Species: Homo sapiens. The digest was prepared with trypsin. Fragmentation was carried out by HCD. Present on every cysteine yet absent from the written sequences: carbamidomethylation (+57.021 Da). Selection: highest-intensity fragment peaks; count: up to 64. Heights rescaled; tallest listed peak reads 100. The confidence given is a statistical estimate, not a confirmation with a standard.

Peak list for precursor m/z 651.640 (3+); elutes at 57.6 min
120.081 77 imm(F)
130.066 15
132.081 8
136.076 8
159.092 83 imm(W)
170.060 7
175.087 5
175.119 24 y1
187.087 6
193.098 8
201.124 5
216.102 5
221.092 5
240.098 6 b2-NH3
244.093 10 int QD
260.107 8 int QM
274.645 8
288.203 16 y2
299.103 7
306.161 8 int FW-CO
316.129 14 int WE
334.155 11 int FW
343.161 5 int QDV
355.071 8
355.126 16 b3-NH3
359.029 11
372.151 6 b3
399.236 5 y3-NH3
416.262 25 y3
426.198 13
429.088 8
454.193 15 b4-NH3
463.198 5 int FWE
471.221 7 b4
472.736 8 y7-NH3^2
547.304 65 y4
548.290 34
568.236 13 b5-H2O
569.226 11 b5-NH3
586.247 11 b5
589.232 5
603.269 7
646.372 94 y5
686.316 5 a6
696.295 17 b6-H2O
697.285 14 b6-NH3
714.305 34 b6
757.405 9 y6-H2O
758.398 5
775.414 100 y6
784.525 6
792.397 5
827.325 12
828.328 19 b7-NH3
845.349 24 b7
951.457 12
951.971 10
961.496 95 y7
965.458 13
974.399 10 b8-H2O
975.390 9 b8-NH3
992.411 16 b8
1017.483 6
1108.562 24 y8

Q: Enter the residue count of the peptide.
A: Its length is 15 residues.

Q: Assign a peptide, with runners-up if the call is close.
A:
1. QQDVDQMFWEVMQLR 0.99